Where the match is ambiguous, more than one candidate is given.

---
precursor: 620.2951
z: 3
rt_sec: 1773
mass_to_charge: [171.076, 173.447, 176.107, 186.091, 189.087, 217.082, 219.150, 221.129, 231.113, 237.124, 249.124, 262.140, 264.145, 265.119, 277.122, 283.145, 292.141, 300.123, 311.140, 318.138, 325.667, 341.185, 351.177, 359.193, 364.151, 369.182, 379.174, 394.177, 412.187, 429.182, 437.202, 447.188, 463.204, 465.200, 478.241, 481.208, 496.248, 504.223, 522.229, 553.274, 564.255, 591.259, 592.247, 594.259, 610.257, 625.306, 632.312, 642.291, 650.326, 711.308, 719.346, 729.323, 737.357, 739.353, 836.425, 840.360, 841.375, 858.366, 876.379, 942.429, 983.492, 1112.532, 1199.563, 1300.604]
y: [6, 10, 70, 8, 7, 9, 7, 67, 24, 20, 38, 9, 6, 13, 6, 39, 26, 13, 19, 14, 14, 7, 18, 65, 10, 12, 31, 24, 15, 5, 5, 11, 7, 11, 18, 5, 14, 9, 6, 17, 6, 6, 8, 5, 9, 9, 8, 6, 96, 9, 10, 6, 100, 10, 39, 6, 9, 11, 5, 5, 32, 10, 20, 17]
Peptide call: FTYFTSEFVSPGHPDK (prob. 99%)
PTMs: none; Elemental formula: C88H119N19O26; Precursor error: +3.3 ppm; Cleavages seen: 13 of 15; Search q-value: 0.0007; From protein: S-adenosylmethionine synthase (metK, Q8RGE5); Residues: 4-19; Organism: Fusobacterium nucleatum; Observed mass: 1857.863 Da; Stretches of unproven order: F1-T2, D15-K16
Matched peaks:
ion	m/z
y7	737.357
y6	650.326
a2	221.129
y3	359.193
y8	836.425
internal-YF-CO	283.145
b2	249.124
y9	983.492
internal-SPGH	379.174
internal-PGH	292.141
b3-H2O	394.177
b2-H2O	231.113
internal-TY-CO	237.124
y11	1199.563
internal-YF	311.140
y4-H2O	478.241
y5	553.274
y12	1300.604
b3	412.187
y4	496.248
y6^2	325.667
internal-TY	265.119
y7^2	369.182
b7-H2O	858.366
internal-FTSE	465.200
internal-SEF	364.151
y10	1112.532
y7-H2O	719.346
y2	262.140
internal-SE	217.082
internal-PGHPD	504.223
y6-H2O	632.312
internal-TS	189.087
y3-H2O	341.185
b6-H2O	729.323
b5-H2O	642.291
internal-TS-H2O	171.076
b7	876.379

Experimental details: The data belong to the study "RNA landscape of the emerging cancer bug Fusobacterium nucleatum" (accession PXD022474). The sample material stems from Fusobacterium nucleatum subsp. nucleatum ATCC 23726. Cleavage enzyme: trypsin. The spectra come from Orbitrap Fusion, and fragmentation was by HCD.